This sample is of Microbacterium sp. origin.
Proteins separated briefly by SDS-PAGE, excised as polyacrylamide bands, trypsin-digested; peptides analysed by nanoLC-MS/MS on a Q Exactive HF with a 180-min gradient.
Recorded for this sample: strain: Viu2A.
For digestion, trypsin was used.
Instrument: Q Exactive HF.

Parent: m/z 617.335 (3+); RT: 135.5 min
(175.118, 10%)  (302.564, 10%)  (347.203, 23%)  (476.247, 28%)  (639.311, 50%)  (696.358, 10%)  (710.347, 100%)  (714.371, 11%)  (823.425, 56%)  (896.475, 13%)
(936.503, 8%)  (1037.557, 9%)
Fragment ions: 175.118: y1; 347.203: y3; 476.247: y4; 639.311: y5; 696.358: b6-H2O; 710.347: y6; 714.371: b6; 823.425: y7; 896.475: b8-H2O; 936.503: y8; 1037.557: y9
Possible identities:
* QLTEELVTLLAYEATR [99%]
PTMs: none
Calculated monoisotopic mass: 1848.9833 Da
Bonds covered: 9 of 15
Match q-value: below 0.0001